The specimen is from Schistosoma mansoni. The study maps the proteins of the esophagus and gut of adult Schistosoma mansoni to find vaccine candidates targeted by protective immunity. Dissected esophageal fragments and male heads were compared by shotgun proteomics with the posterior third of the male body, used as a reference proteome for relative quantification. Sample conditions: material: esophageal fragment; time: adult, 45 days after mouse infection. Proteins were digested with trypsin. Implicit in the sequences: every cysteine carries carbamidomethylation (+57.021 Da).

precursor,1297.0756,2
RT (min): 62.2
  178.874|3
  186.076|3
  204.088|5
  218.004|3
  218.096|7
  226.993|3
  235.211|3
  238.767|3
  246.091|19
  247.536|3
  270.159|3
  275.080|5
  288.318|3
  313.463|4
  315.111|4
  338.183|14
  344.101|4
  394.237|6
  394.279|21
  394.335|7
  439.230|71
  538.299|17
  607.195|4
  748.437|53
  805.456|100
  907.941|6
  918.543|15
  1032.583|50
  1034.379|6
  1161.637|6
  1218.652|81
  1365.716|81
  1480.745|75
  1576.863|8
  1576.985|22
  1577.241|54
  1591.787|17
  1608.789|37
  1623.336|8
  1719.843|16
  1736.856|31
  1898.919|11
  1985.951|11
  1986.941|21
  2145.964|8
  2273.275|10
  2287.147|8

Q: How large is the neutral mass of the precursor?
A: Using (m/z − 1.00728) × 2, the mass is 2592.137 Da.

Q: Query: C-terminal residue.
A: The residue is arginine (R).

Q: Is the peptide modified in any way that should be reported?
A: No modifications to list.

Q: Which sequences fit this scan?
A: NMSNCSYQQDFGENLGPLVTYR (confidence 99%)

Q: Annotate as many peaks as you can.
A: a2 = 218.096, b2 = 246.091, int NC = 275.080, b3-H2O = 315.111, y2 = 338.183, y3 = 439.230, y4 = 538.299, b5 = 607.195, y6 = 748.437, y7 = 805.456, y8 = 918.543, y9 = 1032.583, y10 = 1161.637, y11 = 1218.652, y12 = 1365.716, y13 = 1480.745, y14-NH3 = 1591.787, y14 = 1608.789, y15-NH3 = 1719.843, y15 = 1736.856, y17 = 1986.941